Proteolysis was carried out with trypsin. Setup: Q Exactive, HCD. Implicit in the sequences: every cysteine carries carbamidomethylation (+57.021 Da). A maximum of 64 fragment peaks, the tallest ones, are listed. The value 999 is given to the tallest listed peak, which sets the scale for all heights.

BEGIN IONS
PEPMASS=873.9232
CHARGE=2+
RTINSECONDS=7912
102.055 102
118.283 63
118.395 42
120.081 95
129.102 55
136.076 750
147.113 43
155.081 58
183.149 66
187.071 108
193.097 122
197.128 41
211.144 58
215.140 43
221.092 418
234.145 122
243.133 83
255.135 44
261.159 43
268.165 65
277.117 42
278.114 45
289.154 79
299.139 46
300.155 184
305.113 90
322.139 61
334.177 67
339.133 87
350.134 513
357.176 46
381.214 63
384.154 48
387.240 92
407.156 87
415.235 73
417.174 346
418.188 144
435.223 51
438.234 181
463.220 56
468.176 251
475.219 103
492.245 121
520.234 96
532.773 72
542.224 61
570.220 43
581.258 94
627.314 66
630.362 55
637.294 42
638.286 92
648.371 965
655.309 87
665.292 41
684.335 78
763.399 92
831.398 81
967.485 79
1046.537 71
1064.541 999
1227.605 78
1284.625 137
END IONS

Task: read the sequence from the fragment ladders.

Precursor neutral mass is 1745.832 Da (m/z 873.9232, charge state 2+).

From a start of water plus a proton (19.018), the y ions read from the C-terminal end:
y1 147.113: +128.095 = K
y2 234.145: +87.032 = S
y3 381.214: +147.069 = F
y4 438.234: +57.020 = G
y6 648.371: +210.137 = a gap that may be L/I + P (this step gives no order)
y7 763.399: +115.028 = D
y9 967.485: +204.086 = a gap that may be F + G (this step gives no order)
y10 1064.541: +97.056 = P
y11 1227.605: +163.064 = Y
y12 1284.625: +57.020 = G
What remains between the final y ion and the whole peptide (MH+)? 462.21 = an unread stretch

b-ion ladder, read starting at the N-terminus, from a single proton (1.007):
b2 221.092: +220.085 = a gap that may be G + Y (this step gives no order)
b3 350.134: +129.042 = E
b4 463.220: +113.086 = L/I

So far the sequence reads [220.085]ELGYP[204.086]D[210.137]GFSK, with masses in place of the unread parts. L = Leu or Ile.

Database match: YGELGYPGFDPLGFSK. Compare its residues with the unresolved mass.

YG accounts for the 220.085 gap (calc. 220.085).
GF accounts for the 204.086 gap (calc. 204.090).
PL accounts for the 210.137 gap (calc. 210.137).
Peptide mass: 1745.830 Da (calculated).

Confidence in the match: 99%
Marked peaks:
- 102.055: immonium E
- 120.081: immonium F
- 129.102: y_1-H2O+
- 136.076: immonium Y
- 147.113: y_1+
- 155.081: internal PG
- 183.149: internal PL-CO
- 187.071: internal GE
- 193.097: a_2+
- 211.144: internal PL
- 215.140: internal EL-CO
- 221.092: b_2+
- 234.145: y_2+
- 243.133: internal EL
- 268.165: internal PLG
- 300.155: internal GEL
- 322.139: a_3+
- 334.177: internal LGY
- 350.134: b_3+
- 357.176: internal GELG
- 381.214: y_3+
- 415.235: internal PLGF
- 417.174: internal PGFD
- 435.223: a_4+
- 438.234: y_4+
- 463.220: b_4+
- 532.773: y_10++
- 627.314: internal PGFDPL
- 630.362: y_6-H2O+
- 648.371: y_6+
- 665.292: b_6-H2O+
- 763.399: y_7+
- 967.485: y_9+
- 1046.537: y_10-H2O+
- 1064.541: y_10+
- 1227.605: y_11+
- 1284.625: y_12+